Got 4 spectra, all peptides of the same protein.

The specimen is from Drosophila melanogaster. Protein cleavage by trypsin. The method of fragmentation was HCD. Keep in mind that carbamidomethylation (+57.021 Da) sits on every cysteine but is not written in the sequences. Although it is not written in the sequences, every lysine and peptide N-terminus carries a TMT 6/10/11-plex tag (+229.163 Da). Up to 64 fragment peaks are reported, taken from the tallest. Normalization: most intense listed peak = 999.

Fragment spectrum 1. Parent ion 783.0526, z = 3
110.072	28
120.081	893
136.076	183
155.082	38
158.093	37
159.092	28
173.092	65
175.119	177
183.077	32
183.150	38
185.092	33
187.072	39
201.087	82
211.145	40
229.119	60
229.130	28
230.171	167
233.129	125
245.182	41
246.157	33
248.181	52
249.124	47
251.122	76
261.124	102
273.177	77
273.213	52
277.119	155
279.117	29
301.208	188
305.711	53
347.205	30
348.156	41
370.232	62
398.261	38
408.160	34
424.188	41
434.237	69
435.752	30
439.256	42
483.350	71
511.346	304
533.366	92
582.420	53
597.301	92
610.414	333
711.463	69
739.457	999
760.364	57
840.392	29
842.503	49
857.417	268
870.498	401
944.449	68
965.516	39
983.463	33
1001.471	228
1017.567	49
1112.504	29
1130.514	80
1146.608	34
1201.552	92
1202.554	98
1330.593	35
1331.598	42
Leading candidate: APIVEMFEAEGSPYYSTAR (99%)
Peak identities: 175.119 -> y1, 246.157 -> y2, 347.205 -> y3, 434.237 -> y4, 597.301 -> y5, 760.364 -> y6, 857.417 -> y7, 944.449 -> y8, 1001.471 -> y9, 1130.514 -> y10, 1201.552 -> y11, 1330.593 -> y12, 301.208 -> b1, 398.261 -> b2, 511.346 -> b3, 610.414 -> b4, 739.457 -> b5, 870.498 -> b6, 1017.567 -> b7, 1146.608 -> b8, 158.093 -> y1-NH3, 229.130 -> y2-NH3, 840.392 -> y7-NH3, 983.463 -> y9-H2O, 1112.504 -> y10-H2O, 273.213 -> a1, 483.350 -> a3, 582.420 -> a4, 711.463 -> a5, 842.503 -> a6, 155.082 -> internal-TA-H2O, 173.092 -> internal-TA, 183.077 -> internal-EA-H2O, 183.150 -> internal-PI-CO, 185.092 -> internal-SP, 187.072 -> internal-EG, 201.087 -> internal-EA, 211.145 -> internal-PI, 229.119 -> internal-VE, 233.129 -> internal-PY-CO, 249.124 -> internal-FE-CO, 251.122 -> internal-MF-CO, 261.124 -> internal-PY, 277.119 -> internal-FE, 279.117 -> internal-MF, 348.156 -> internal-FEA, 408.160 -> internal-EMF, 424.188 -> internal-PYY, 439.256 -> internal-PIVE, 120.081 -> Imm-F, 136.076 -> Imm-Y, 230.171 -> tag ion, 1202.554 -> y11 iso1, 1331.598 -> y12 iso1

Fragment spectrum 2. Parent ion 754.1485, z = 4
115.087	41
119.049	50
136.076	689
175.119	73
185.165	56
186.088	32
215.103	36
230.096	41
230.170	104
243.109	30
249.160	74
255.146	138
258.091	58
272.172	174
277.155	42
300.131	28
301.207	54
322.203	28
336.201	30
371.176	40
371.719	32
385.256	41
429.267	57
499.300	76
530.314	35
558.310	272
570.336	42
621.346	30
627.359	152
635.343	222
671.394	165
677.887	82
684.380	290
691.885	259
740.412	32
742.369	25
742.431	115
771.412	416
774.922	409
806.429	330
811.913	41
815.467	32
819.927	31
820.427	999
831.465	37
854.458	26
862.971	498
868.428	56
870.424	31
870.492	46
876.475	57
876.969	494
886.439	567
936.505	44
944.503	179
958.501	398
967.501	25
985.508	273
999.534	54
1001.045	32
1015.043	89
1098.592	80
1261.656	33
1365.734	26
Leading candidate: AQEIAQENRLPCIYLVDSGGANLPR (99%)
Peak identities: 175.119 -> y1, 272.172 -> y2, 385.256 -> y3, 499.300 -> y4, 570.336 -> y5, 627.359 -> y6, 684.380 -> y7, 771.412 -> y8, 886.439 -> y9, 985.508 -> y10, 1098.592 -> y11, 1261.656 -> y12, 301.207 -> b1, 429.267 -> b2, 558.310 -> b3, 671.394 -> b4, 742.431 -> b5, 870.492 -> b6, 999.534 -> b7, 635.343 -> b9++, 691.885 -> b10++, 740.412 -> b11++, 820.427 -> b12++, 876.969 -> b13++, 958.501 -> b14++, 1015.043 -> b15++, 255.146 -> y2-NH3, 868.428 -> y9-H2O, 967.501 -> y10-H2O, 1365.734 -> b10-NH3, 811.913 -> b12-NH3++, 530.314 -> a3, 186.088 -> internal-AN, 215.103 -> internal-VD, 230.096 -> internal-PC-CO, 243.109 -> internal-GAN, 249.160 -> internal-IY-CO, 258.091 -> internal-PC, 277.155 -> internal-IY, 300.131 -> internal-GGAN, 371.176 -> internal-LPC, 136.076 -> Imm-Y, 230.170 -> tag ion

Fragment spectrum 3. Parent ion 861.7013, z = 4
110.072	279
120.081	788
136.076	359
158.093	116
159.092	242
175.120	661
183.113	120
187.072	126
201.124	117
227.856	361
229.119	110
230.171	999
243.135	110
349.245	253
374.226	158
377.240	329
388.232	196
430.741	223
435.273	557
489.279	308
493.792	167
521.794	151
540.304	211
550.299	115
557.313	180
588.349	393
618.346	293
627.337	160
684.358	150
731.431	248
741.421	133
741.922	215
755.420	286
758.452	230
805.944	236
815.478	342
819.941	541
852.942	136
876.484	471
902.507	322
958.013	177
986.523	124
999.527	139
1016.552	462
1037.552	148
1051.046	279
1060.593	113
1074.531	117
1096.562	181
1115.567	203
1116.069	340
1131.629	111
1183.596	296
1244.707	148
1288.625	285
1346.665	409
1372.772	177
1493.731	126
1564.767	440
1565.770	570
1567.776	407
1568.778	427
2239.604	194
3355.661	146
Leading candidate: GSPFLELSALAGHELYGEEVVNSGGIVTGVGR (90%)
Peak identities: 175.120 -> y1, 388.232 -> y4, 489.279 -> y5, 588.349 -> y6, 758.452 -> y8, 815.478 -> y9, 902.507 -> y10, 1016.552 -> y11, 374.226 -> b2, 618.346 -> b4, 731.431 -> b5, 1060.593 -> b8, 1131.629 -> b9, 1244.707 -> b10, 1372.772 -> b12, 755.420 -> b13++, 819.941 -> b14++, 876.484 -> b15++, 958.013 -> b16++, 986.523 -> b17++, 1051.046 -> b18++, 1115.567 -> b19++, 158.093 -> y1-NH3, 741.421 -> y8-NH3, 999.527 -> y11-NH3, 183.113 -> internal-LS-H2O, 187.072 -> internal-GE, 201.124 -> internal-LS, 229.119 -> internal-EV, 243.135 -> internal-LE, 110.072 -> Imm-H, 120.081 -> Imm-F, 136.076 -> Imm-Y, 230.171 -> tag ion, 1116.069 -> b19++ iso1

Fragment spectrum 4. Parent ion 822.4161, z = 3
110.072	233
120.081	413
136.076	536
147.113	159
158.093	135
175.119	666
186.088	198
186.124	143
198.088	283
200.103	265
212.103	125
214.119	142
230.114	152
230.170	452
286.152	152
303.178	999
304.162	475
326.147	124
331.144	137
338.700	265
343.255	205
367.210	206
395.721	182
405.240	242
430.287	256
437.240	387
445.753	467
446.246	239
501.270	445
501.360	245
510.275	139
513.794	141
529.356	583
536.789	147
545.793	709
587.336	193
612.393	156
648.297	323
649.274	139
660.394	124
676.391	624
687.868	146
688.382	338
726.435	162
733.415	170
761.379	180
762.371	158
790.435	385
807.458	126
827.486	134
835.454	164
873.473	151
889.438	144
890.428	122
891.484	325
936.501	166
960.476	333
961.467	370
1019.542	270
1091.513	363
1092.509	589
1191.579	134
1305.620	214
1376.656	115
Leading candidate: ISVM(+15.99)GGTQAANVMAQITEDQR (99%)
Peak identities: 175.119 -> y1, 303.178 -> y2, 648.297 -> y5, 761.379 -> y6, 889.438 -> y7, 960.476 -> y8, 1091.513 -> y9, 343.255 -> b1, 430.287 -> b2, 529.356 -> b3, 676.391 -> b4, 733.415 -> b5, 790.435 -> b6, 891.484 -> b7, 1019.542 -> b8, 158.093 -> y1-NH3, 286.152 -> y2-NH3, 612.393 -> b4-CH4SO, 726.435 -> b6-CH4SO, 827.486 -> b7-CH4SO, 873.473 -> b7-H2O, 501.360 -> a3, 331.144 -> internal-MAQ, 230.170 -> tag ion

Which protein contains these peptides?
Probable methylcrotonoyl-CoA carboxylase beta chain, mitochondrial (Mccc2, Q9V9A7).

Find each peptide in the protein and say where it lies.
GSPFLELSALAGHELYGEEVVNSGGIVTGVGR (93-124), AQEIAQENRLPCIYLVDSGGANLPR (155-179), ISVMGGTQAANVMAQITEDQR (485-505), APIVEMFEAEGSPYYSTAR (522-540).

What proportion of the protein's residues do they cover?
97 of 578 residues; coverage 17%.